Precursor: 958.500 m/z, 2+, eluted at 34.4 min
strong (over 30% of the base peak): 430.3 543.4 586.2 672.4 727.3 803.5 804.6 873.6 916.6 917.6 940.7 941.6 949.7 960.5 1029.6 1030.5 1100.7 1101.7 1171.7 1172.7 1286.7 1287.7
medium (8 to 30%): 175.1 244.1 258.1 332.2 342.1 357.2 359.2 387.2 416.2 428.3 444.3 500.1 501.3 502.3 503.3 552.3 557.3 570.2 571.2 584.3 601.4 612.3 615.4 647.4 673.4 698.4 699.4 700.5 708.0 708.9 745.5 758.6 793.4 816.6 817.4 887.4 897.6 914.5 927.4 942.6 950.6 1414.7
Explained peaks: 175.1 [y1 +R]; 615.4 [y5]; 672.4 [y6 +G]; 803.5 [y7 +M]; 916.6 [y8 +L]; 1029.6 [y9 +I]; 1100.7 [y10 +A]; 1171.7 [y11 +A]; 1286.7 [y12 +D]; 873.6 [y16++]; 258.1 [b3 +AVS]; 387.2 [b4 +E]; 745.5 [b7 +DKD]; 887.4 [b9 +AA]; 444.3 [b9++]; 612.3 [b6-H2O]; 727.3 [b7-H2O]; 359.2 [a4]; 502.3 [b5 or y4]; 708.0 [y13++ or b14++]; 1414.7 [b14 or y13]; 949.7 [parent-H2O++]; 673.4 [y6 isotope]; 917.6 [y8 isotope]; 1030.5 [y9 isotope]; 1101.7 [y10 isotope]; 1172.7 [y11 isotope]; 1287.7 [y12 isotope]
Best hit: AVSEDKDAAILMGINVNR (99%)
Residues whose order the peaks leave open: A1-V2, D5-K6, I14-N17

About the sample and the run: Sample conditions: organism: enrichment culture (Acetobacterium wieringae and Comamonas sp.); material: cells; medium: H2/bicarbonate minimal medium; treatment: no isoprene; time: 10 days. Digestion protease: trypsin. Mass spectrometer: Orbitrap Fusion Lumos. Fragmentation method: HCD. MS2 resolution: low (0.5 m/z tolerance).